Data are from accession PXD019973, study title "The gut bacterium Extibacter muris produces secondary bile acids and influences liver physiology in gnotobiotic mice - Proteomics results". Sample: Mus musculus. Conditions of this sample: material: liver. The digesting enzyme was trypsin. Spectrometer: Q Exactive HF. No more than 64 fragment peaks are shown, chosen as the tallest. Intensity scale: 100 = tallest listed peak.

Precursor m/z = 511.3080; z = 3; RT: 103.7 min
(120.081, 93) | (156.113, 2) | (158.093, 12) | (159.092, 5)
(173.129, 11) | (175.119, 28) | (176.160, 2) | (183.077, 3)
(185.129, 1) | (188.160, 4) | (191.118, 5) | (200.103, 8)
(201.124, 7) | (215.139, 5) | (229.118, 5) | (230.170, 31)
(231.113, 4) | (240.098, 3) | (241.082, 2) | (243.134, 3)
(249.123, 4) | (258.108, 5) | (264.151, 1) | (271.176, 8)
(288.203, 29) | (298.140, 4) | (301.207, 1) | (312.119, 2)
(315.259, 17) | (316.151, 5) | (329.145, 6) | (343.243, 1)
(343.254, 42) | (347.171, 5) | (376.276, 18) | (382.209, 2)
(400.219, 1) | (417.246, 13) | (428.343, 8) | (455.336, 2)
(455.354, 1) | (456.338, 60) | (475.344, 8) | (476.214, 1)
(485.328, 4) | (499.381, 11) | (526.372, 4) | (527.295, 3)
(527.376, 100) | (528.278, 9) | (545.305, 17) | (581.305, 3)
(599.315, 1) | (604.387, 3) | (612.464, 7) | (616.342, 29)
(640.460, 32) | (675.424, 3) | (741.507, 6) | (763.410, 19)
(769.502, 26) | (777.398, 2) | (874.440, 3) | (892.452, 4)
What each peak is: 120.08 imm. F, 158.09 y1-NH3, 175.12 y1, 185.13 internal LA, 200.10 internal AQ, 215.14 internal LE-CO, 230.17 cleaved tag, 240.10 internal QE-H2O, 243.13 internal LE, 258.11 internal QE, 264.15 y4-H2O++, 271.18 y2-NH3, 288.20 y2, 315.26 a1, 329.15 internal AQE, 343.25 b1, 347.17 internal FAQ, 382.21 y6++, 400.22 y3-NH3, 417.25 y3, 428.34 a2, 456.34 b2, 476.21 internal EFAQ, 499.38 a3, 527.30 y4-H2O, 527.38 b3, 528.28 y4-NH3, 545.31 y4, 599.32 y5-NH3, 612.46 a4, 616.34 y5, 640.46 b4, 741.51 a5, 763.41 y6, 769.50 b5, 874.44 y7-H2O, 892.45 y7
Suggested sequence: [TMT6plex]-LLALEFAQELR - 0.99
PTMs: a TMT 6/10/11-plex tag on the N-terminus
Formula: C68[13C]4H119N16[15N]O19
Matched intensity: 85%
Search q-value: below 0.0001
Source protein: Urocanate hydratase (Uroc1, Q8VC12)
Residues: 59-69
Protein's organism: Mus musculus
Precursor neutral mass: 1530.902 Da